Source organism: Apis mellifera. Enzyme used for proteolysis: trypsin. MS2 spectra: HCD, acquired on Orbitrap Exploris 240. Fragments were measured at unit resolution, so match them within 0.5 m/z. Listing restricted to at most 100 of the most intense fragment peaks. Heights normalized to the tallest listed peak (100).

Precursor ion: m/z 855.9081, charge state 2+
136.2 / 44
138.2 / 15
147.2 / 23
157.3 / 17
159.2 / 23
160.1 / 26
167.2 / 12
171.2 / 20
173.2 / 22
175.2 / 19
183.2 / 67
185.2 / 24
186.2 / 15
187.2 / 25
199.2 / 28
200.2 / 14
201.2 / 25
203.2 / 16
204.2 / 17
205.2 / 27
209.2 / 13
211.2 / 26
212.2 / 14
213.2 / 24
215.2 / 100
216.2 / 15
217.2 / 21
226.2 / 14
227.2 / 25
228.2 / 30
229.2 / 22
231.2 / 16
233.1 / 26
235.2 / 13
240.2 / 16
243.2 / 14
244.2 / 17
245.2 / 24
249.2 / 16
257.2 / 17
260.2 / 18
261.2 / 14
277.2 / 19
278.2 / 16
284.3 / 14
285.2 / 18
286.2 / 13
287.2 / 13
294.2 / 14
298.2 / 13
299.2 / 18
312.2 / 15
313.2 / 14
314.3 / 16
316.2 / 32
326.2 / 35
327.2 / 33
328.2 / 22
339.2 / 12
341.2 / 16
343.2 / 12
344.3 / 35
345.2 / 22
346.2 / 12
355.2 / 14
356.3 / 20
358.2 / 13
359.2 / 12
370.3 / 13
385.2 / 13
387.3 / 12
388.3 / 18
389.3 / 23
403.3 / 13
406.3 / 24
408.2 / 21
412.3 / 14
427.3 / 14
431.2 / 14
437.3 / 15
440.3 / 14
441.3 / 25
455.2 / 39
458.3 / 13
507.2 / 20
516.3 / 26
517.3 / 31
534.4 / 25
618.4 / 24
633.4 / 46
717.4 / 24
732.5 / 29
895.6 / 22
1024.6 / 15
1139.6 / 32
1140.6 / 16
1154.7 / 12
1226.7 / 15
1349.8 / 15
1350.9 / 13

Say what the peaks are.
* 136.2 = imm(Y)
* 147.2 = y1
* 205.2 = a2
* 215.2 = b2-H2O
* 233.1 = b2
* 260.2 = y2-H2O
* 278.2 = y2
* 344.3 = b3-H2O
* 388.3 = y3-H2O
* 389.3 = y3-NH3
* 406.3 = y3
* 431.2 = a4
* 441.3 = b4-H2O
* 516.3 = y4-H2O
* 517.3 = y4-NH3
* 534.4 = y4
* 633.4 = y5
* 732.5 = y6
* 895.6 = y7
* 1024.6 = y8
* 1139.6 = y9
* 1140.6 = y9 isotope
* 1349.8 = y11
* 1350.9 = y11 isotope

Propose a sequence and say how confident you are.
MTEPIDEYVVQQMK
Certainty: almost certain